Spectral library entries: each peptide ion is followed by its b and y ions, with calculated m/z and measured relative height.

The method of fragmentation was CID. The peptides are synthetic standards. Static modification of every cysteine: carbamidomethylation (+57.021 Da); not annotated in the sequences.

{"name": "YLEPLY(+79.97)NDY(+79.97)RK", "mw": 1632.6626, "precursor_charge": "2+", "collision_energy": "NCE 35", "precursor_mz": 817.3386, "masses": [277.155,388.160,406.197,509.675,546.244,614.744,616.334,661.271,679.265,735.807,744.286,775.313,859.364,973.407,1018.343,1088.434,1131.427,1228.480,1487.564], "heights": [70,60,40,30,110,1000,40,60,70,70,90,170,50,20,80,40,50,310,20], "label": ["b2","y5^2","b3","y6^2","y3","y8^2","b5","y4","y9^2","y10^2","b10^2","y5","b6","b7","y6","b8","y7","y8","b10"]}

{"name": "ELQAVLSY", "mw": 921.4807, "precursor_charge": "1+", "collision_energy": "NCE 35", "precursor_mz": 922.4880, "masses": [371.193,442.230,481.266,541.298,552.303,654.382,680.361,741.414], "heights": [50,90,30,450,20,740,50,1000], "label": ["b3","b4","y4","b5","y5","b6","y6","b7"]}

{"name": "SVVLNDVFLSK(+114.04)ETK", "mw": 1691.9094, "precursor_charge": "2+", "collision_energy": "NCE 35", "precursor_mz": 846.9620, "masses": [248.160,286.176,377.203,399.260,483.766,513.303,533.301,590.814,619.341,628.330,647.836,658.864,704.378,706.373,723.385,727.398,753.912,773.909,803.446,819.457,874.467,966.525,987.551,1065.594,1074.583,1180.621,1294.664,1316.721,1407.748,1445.763,1506.816,1546.811], "heights": [30,150,90,100,10,50,10,30,320,110,150,10,320,940,10,160,510,30,40,670,70,1000,80,340,30,340,560,60,190,70,40,80], "label": ["y2","b3","y3","b4","y7^2","b5","y8^2","y9^2","y4","b6","y10^2","b11^2","y11^2","y5","b12^2","b7","y12^2","b13^2","y13^2","y6","b8","y7","b9","y8","b10","y9","y10","b11","y11","b12","y12","b13"]}

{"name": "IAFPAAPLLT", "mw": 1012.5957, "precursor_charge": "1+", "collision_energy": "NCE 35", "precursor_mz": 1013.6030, "masses": [443.286,500.287,514.324,571.324,668.377,682.413,781.461,829.482,894.545,900.519], "heights": [300,50,100,460,40,520,210,370,1000,30], "label": ["y4","b5","y5","b6","b7","y7","b8","y8","b9","y9"]}

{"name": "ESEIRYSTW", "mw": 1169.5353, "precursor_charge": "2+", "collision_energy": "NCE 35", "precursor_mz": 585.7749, "masses": [205.097,217.082,306.145,308.158,346.124,356.674,393.177,413.216,433.206,459.209,477.738,483.730,521.254,556.240,615.310,712.341,778.373,825.425,865.405,954.468,966.453,1041.500], "heights": [946,71,857,36,107,161,161,196,54,125,71,821,196,625,322,1000,179,250,339,125,964,18], "label": ["y1","b2","y2","b5^2","b3","y5^2","y3","y6^2","b7^2","b4","y7^2","b8^2","y8^2","y4","b5","y5","b6","y6","b7","y7","b8","y8"]}

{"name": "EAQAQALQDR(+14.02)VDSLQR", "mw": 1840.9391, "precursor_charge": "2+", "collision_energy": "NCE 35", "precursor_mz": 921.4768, "masses": [303.178,329.146,400.183,416.262,503.294,563.286,565.799,599.278,618.321,622.341,657.860,712.362,717.389,757.408,821.437,840.421,856.956,887.506,955.448,1125.565,1224.633,1314.712,1339.660,1426.692,1539.776,1667.835], "heights": [20,30,30,20,810,20,20,30,100,20,30,40,80,30,40,20,470,360,70,50,30,10,1000,20,30,100], "label": ["y2","b3","b4","y3","y4","b10^2","y9^2","b6","y5","y10^2","y11^2","b7","y6","y13^2","y14^2","b8","y15^2","y7","b9","b10","b11","y11","b12","b13","b14","b15"]}

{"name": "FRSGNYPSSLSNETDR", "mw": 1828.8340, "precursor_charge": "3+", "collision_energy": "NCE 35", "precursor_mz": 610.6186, "masses": [260.622,290.146,304.177,317.643,361.159,363.172,391.209,411.698,417.701,448.230,455.214,461.217,498.730,504.733,520.236,553.260,555.272,562.273,598.788,634.279,634.791,655.810,691.813,720.331,721.311,725.337,763.840,770.855,822.389,828.368,834.395,841.890,909.421,921.427,996.453,1008.459,1105.512,1109.537], "heights": [40,30,10,20,40,30,100,80,40,20,90,40,100,50,90,390,460,60,1000,290,60,50,40,130,670,300,60,20,10,60,140,50,60,80,30,70,30,20], "label": ["y4^2","y2","b2","y5^2","y6^2","b6^2","b3","b7^2","y7^2","b4","b8^2","y8^2","b9^2","y9^2","y4","y10^2","b10^2","b5","b11^2","y5","y11^2","b12^2","y12^2","b13^2","y6","b6","y14^2","b14^2","b7","b15^2","y7","y15^2","b8","y8","b9","y9","y10","b10"]}

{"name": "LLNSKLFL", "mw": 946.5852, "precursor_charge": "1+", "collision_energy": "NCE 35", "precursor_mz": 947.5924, "masses": [341.218,428.250,520.349,556.345,607.381,669.429,721.424,816.498,834.508], "heights": [160,140,70,170,150,890,10,1000,40], "label": ["b3","b4","y4","b5","y5","b6","y6","b7","y7"]}

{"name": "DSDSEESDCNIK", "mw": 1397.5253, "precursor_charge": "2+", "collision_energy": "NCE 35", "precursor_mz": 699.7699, "masses": [203.066,260.197,318.093,368.668,374.240,405.125,497.711,534.270,541.227,598.740,642.256,649.297,663.210,736.329,750.242,865.372,994.415,1025.300,1081.447,1139.343,1196.474,1252.427], "heights": [50,60,70,10,110,170,200,480,60,220,60,400,470,1000,180,950,350,80,240,50,80,220], "label": ["b2","y2","b3","y6^2","y3","b4","y8^2","y4","y9^2","y10^2","y11^2","y5","b6","y6","b7","y7","y8","b9","y9","b10","y10","b11"]}

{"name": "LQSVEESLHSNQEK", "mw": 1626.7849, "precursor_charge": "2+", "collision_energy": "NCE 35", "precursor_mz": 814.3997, "masses": [242.150,276.155,329.182,404.214,428.250,518.257,536.257,557.293,600.778,605.289,612.796,650.312,676.826,686.336,693.828,741.347,742.348,757.858,773.368,855.432,886.452,942.464,1023.511,1071.506,1110.543,1200.549,1224.585,1299.618,1352.644,1386.650,1481.687], "heights": [60,30,50,50,30,150,20,20,70,630,20,130,20,40,1000,90,680,130,40,230,40,500,470,430,150,610,90,160,120,550,140], "label": ["b2","y2","b3","y3","b4","y4","y9^2","b5","y10^2","y5","b11^2","y11^2","b12^2","b6","y12^2","b13^2","y6","y13^2","b7","y7","b8","y8","b9","y9","b10","y10","b11","y11","b12","y12","b13"]}

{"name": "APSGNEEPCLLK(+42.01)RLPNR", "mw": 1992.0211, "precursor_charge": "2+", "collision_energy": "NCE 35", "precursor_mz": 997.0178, "masses": [386.215,427.194,499.299,526.340,556.236,655.400,669.822,685.279,719.403,747.872,782.332,783.925,804.414,825.505,840.946,852.941,869.457,909.962,912.973,938.589,942.362,961.499,1055.446,1168.530,1308.757,1338.636,1437.799,1494.737,1607.821,1818.917], "heights": [110,20,170,20,50,980,40,170,440,60,20,70,30,30,40,20,470,50,1000,60,170,240,40,50,260,20,30,110,110,130], "label": ["y3","b5","y4","y8^2","b6","y5","b12^2","b7","y11^2","b13^2","b8","y12^2","b14^2","y6","y13^2","b15^2","y14^2","b16^2","y15^2","y7","b9","y16^2","b10","b11","y10","b12","y11","b13","b14","b16"]}

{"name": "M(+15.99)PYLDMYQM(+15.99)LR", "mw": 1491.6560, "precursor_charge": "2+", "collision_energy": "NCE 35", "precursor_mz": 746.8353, "masses": [245.095,288.203,408.159,429.204,435.238,486.717,521.243,543.260,563.297,624.791,636.270,673.318,726.360,767.310,857.401,930.374,972.428,1058.432,1085.512,1205.468,1248.575,1318.552,1345.628], "heights": [91,57,193,34,136,23,216,11,341,114,136,136,534,57,398,68,1000,45,466,23,227,45,57], "label": ["b2","y2","b3","y6^2","y3","y7^2","b4","y8^2","y4","y9^2","b5","y10^2","y5","b6","y6","b7","y7","b8","y8","b9","y9","b10","y10"]}

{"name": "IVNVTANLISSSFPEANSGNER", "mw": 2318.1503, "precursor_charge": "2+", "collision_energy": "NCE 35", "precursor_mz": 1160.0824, "masses": [475.226,562.258,598.356,676.301,712.399,747.338,825.483,876.381,938.567,947.451,973.433,1025.599,1054.006,1103.540,1112.631,1120.502,1199.663,1207.534,1294.566,1346.731,1381.598,1494.682,1572.827,1607.766,1643.864,1721.809,1757.907,1792.846,1844.939,1893.894], "heights": [20,50,20,90,20,80,100,30,210,10,1000,90,20,30,60,310,50,200,170,230,430,140,40,40,50,70,20,20,10,30], "label": ["y4","y5","b6","y6","b7","y7","b8","y8","b9","y18^2","y9","b10","y20^2","y21^2","b11","y10","b12","y11","y12","b13","y13","y14","b15","y15","b16","y16","b17","y17","b18","y18"]}